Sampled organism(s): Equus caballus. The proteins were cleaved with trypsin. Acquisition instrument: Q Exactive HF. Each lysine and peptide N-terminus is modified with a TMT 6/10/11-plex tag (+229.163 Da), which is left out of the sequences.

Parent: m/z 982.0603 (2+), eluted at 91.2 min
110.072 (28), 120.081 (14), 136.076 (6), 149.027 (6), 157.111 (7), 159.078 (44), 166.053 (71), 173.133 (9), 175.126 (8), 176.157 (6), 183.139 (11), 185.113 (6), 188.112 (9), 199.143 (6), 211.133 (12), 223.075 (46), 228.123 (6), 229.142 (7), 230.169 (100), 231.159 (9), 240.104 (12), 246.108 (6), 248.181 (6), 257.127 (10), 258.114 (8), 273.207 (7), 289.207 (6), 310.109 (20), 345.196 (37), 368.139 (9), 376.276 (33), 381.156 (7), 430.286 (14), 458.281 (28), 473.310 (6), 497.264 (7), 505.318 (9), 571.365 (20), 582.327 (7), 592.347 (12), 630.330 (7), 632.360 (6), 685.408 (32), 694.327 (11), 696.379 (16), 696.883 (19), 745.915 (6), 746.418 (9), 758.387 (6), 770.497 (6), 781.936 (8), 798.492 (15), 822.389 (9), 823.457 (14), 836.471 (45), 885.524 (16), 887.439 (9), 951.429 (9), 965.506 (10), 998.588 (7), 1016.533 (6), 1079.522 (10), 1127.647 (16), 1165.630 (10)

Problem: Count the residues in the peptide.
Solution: 13 residues.

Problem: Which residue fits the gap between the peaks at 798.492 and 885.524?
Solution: A residue mass of 87.032, that of serine (S), matches the observed gap of 87.032.

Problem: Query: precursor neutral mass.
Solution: Using (m/z − 1.00728) × 2, the mass is 1962.106 Da.

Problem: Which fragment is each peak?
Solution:
ion	m/z
intact tag	230.169
y5	836.471
b1	345.196
y1	376.276
b4	685.408
b2	458.281
b3	571.365
y10++	696.883
b8	1127.647
b6	885.524
b5	798.492
imm(F)	120.081
a2	430.286
y3	592.347
y6	965.506
y8	1165.630
y2	505.318
a5	770.497

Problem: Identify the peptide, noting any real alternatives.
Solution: {"DLLNLSLEPFSEK": 0.99}

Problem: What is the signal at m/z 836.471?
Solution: m/z 836.471 is identified as y5, representing the last 5 residues (PFSEK), charge 1+.

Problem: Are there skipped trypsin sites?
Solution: The peptide contains none.

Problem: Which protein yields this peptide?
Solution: Protein-glutamine gamma-glutamyltransferase 2 (TGM2, F7DA17), residues 528 to 540.